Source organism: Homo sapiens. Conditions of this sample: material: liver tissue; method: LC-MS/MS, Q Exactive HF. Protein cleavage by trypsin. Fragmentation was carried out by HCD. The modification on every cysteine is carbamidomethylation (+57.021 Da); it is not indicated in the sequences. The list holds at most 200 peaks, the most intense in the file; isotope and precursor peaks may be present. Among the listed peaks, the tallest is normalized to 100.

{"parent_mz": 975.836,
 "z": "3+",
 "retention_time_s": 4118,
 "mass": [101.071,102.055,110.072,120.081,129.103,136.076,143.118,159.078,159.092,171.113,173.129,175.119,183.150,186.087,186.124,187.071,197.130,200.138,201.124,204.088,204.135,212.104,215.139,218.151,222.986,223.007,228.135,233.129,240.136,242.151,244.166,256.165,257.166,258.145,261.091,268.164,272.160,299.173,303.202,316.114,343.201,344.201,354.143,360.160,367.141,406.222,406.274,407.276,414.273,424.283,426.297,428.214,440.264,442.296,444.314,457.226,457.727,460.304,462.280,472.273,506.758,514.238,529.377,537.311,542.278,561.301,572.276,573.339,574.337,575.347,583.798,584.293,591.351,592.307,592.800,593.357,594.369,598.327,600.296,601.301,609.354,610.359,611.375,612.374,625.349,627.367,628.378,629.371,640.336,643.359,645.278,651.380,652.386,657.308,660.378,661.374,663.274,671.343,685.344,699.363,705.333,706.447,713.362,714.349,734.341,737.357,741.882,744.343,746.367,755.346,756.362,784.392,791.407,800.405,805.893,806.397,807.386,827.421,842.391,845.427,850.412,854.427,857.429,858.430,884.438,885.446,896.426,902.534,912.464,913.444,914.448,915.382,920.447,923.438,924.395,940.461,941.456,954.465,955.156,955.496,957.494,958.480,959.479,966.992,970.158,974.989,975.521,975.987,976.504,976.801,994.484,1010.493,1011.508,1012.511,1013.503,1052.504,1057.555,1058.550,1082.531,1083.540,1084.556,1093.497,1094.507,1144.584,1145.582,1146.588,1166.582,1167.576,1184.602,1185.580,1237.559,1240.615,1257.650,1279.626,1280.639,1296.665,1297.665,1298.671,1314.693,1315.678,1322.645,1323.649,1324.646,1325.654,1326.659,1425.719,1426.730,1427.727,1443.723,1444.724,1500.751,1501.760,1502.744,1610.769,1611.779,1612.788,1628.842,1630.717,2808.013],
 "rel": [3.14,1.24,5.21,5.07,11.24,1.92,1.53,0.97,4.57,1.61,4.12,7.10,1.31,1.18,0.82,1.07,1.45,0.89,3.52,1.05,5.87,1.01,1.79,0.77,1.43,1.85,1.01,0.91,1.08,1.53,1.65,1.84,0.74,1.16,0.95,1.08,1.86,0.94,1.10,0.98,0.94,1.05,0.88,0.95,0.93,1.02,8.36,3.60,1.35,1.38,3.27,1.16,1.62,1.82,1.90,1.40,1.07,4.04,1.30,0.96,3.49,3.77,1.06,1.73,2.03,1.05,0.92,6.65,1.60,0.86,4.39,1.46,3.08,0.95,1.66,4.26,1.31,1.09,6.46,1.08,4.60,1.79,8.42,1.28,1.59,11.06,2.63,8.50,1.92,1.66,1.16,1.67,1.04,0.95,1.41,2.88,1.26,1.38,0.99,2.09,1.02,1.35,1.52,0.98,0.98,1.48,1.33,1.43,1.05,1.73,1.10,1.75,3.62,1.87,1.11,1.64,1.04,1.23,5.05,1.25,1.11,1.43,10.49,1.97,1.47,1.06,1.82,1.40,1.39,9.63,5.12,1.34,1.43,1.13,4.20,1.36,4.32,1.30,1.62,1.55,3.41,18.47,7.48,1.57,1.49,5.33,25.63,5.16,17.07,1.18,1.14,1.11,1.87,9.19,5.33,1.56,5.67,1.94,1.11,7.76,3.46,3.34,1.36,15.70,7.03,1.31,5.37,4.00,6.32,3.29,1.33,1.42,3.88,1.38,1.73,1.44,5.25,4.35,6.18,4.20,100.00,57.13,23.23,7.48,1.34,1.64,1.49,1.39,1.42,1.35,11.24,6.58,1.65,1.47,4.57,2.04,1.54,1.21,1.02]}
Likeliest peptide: KQQNVDQ(deam)AVATLQGEGLSVTGTVCHVGK (0.50) / KQQN(deam)VDQAVATLQGEGLSVTGTVCHVGK (0.15) / KQ(deam)QNVDQAVATLQGEGLSVTGTVCHVGK (0.15) / KQQ(deam)NVDQAVATLQGEGLSVTGTVCHVGK (0.10)
The fragments leave the site open.
Observed mass: 2924.486 Da
Peak annotations under the best match: 204.14 (y2) | 303.20 (y3) | 440.26 (y4) | 600.30 (y5) | 699.36 (y6) | 800.41 (y7) | 857.43 (y8) | 958.48 (y9) | 1057.56 (y10) | 1144.58 (y11) | 1257.65 (y12) | 1314.69 (y13) | 1443.72 (y14) | 1500.75 (y15) | 1628.84 (y16) | 957.49 (y19++) | 598.33 (b5) | 713.36 (b6) | 842.39 (b7) | 913.44 (b8) | 457.23 (b8++) | 1012.51 (b9) | 506.76 (b9++) | 1083.54 (b10) | 542.28 (b10++) | 1184.60 (b11) | 592.80 (b11++) | 1297.67 (b12) | 1425.72 (b13) | 741.88 (b14++) | 1611.78 (b15) | 806.40 (b15++) | 129.10 (y1-H2O) | 186.12 (y2-H2O) | 940.46 (y9-H2O) | 941.46 (y9-NH3) | 1240.62 (y12-NH3) | 1296.67 (y13-H2O) | 1610.77 (y16-H2O) | 805.89 (y16-H2O++) | 240.14 (b2-NH3) | 120.08 (b2-H2O++) | 896.43 (b8-NH3) | 994.48 (b9-H2O) | 1166.58 (b11-H2O) | 583.80 (b11-H2O++) | 1280.64 (b12-NH3) | 640.34 (b12-H2O++) | 885.45 (a8) | 970.16 (p-NH3+++) | 242.15 (int. AVA) | 258.15 (int. GLS) | 272.16 (int. VAT) | 299.17 (int. LQG) | 316.11 (int. DQ(deam)A) | 343.20 (int. TLQ) | 428.21 (int. LQGE) | 101.07 (Q immonium) | 102.06 (E immonium) | 110.07 (H immonium) | 457.73 (b8++ isotope) | 601.30 (y5 isotope) | 858.43 (y8 isotope) | 914.45 (b8 isotope) | 959.48 (y9 isotope) | 1058.55 (y10 isotope) | 1145.58 (y11 isotope) | 1146.59 (y11 2nd isotope) | 1167.58 (b11-H2O isotope) | 1298.67 (b12 isotope) | 1426.73 (b13 isotope) | 1427.73 (b13 2nd isotope) | 1444.72 (y14 isotope) | 1501.76 (y15 isotope) | 1612.79 (b15 isotope)